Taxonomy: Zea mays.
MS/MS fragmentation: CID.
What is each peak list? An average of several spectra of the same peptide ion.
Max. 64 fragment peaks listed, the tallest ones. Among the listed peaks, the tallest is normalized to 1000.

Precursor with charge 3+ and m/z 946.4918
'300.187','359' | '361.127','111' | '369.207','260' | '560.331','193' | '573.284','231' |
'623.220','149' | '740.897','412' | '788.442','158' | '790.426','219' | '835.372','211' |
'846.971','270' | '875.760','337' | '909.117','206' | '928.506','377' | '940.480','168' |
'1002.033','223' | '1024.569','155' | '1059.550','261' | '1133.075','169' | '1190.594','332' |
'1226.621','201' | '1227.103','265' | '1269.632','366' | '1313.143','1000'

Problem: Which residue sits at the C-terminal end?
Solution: Lysine, written K.

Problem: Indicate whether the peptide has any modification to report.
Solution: No.

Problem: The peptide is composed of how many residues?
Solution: It contains 25 residues.

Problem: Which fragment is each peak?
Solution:
| m/z | ion |
|---|---|
| 560.331 | y5 |
| 788.442 | y7 |
| 1024.569 | y9 |
| 740.897 | y13²⁺ |
| 790.426 | y14²⁺ |
| 846.971 | y15²⁺ |
| 928.506 | y16²⁺ |
| 1002.033 | y17²⁺ |
| 1059.550 | y18²⁺ |
| 1133.075 | y19²⁺ |
| 1190.594 | y20²⁺ |
| 1269.632 | y22²⁺ |
| 1313.143 | y23²⁺ |
| 875.760 | y23³⁺ |
| 300.187 | b3 |
| 573.284 | b6 |
| 835.372 | b8 |
| 369.207 | b4-H2O |
| 940.480 | parent-H2O³⁺ |
| 361.127 | internal-SSAD |

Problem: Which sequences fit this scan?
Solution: IVSSADFDFYIVEDVIHVVESKPTK
Confidence: 99%
Competing matches: none